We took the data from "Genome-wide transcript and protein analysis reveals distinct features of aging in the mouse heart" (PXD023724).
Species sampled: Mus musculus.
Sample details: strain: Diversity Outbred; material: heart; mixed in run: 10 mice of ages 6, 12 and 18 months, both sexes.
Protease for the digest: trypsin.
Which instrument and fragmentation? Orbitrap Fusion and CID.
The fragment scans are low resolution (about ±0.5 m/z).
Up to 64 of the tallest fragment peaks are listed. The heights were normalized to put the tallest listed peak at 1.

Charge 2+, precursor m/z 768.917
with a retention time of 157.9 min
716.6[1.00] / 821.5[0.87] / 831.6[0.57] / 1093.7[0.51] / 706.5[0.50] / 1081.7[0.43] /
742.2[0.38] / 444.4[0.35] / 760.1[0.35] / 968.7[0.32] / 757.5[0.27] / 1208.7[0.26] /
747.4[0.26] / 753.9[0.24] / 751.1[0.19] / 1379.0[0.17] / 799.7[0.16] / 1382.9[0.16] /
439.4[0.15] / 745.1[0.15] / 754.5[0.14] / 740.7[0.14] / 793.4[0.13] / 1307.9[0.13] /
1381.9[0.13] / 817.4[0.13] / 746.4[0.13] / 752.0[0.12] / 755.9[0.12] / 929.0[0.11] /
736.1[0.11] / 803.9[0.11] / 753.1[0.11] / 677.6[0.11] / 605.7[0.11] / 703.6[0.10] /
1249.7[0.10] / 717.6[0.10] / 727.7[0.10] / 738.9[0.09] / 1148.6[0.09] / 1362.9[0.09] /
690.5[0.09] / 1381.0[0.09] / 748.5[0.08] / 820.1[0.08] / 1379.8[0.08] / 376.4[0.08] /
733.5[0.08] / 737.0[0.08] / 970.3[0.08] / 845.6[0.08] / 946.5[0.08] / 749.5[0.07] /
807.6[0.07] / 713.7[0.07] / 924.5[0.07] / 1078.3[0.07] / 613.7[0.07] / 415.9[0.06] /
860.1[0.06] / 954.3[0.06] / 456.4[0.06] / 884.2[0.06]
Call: [TMT6plex]-VDFDDFLPAIR
Assignment confidence: 99%
Mods: a TMT 6/10/11-plex tag on the N-terminus | Elemental formula: C69[13C]4H110N15[15N]O20 | Intensity explained: 50% | Backbone bonds with an ion: 9 of 10 | Source protein: Myosin XVIIIb (Myo18b, E9PV66) | Location: 2478-2488 | Measured neutral mass: 1535.819 Da
Peak assignments: 456.4 = y4, 716.6 = y6, 831.6 = y7, 946.5 = y8, 1093.7 = y9, 1208.7 = y10, 444.4 = b2, 706.5 = b4, 821.5 = b5, 968.7 = b6, 1081.7 = b7, 1249.7 = b9, 1362.9 = b10, 439.4 = y4-NH3, 760.1 = parent-H2O++, 717.6 = y6 iso1